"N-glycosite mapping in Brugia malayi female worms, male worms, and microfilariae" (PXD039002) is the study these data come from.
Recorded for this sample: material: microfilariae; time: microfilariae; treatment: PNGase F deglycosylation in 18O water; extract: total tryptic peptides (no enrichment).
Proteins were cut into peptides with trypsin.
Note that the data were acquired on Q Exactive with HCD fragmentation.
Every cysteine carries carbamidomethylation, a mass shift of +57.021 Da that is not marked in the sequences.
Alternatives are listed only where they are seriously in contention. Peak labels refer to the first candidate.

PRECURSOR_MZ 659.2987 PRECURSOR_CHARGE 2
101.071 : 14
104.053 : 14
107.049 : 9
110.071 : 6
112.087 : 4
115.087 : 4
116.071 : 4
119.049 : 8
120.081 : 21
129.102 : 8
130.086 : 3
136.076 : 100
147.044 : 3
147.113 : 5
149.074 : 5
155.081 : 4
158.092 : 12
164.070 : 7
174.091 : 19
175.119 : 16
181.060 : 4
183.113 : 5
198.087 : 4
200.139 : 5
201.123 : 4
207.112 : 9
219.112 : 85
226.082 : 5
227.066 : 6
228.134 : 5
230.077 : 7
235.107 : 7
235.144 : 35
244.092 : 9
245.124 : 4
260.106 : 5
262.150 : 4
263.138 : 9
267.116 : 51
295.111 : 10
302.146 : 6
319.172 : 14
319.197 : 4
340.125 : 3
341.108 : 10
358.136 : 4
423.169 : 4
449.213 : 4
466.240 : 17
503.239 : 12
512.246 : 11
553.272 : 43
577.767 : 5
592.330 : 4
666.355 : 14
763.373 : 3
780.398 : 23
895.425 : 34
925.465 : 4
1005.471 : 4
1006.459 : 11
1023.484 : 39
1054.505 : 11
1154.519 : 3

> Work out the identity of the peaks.
| m/z | ion |
|---|---|
| 136.076 | immonium Y |
| 267.116 | a2 |
| 553.272 | y5 |
| 1023.484 | y9 |
| 895.425 | y8 |
| 780.398 | y7 |
| 120.081 | immonium F |
| 466.240 | y4 |
| 175.119 | y1 |
| 666.355 | y6 |
| 104.053 | immonium M |
| 319.172 | y3 |
| 101.071 | immonium Q |
| 503.239 | y9-H2O²⁺ |
| 158.092 | y1-NH3 |
| 1006.459 | y9-NH3 |
| 512.246 | y9²⁺ |
| 295.111 | b2 |
| 244.092 | QD internal |
| 207.112 | SF-CO internal |
| 230.077 | DN internal |
| 235.107 | SF internal |
| 302.146 | y3-NH3 |
| 200.139 | NL-CO internal |
| 183.113 | LS-H2O internal |
| 260.106 | MQ internal |
| 228.134 | NL internal |
| 577.767 | y10²⁺ |
| 449.213 | y4-NH3 |
| 112.087 | immonium R-NH3 |
| 262.150 | y2 |
| 423.169 | b3 |
| 1005.471 | y9-H2O |
| 245.124 | y2-NH3 |
| 358.136 | QDN internal |
| 201.123 | LS internal |
| 1154.519 | y10 |
| 763.373 | y7-NH3 |

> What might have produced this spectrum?
YMQDNLSFGSR - 99%

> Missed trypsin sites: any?
None present.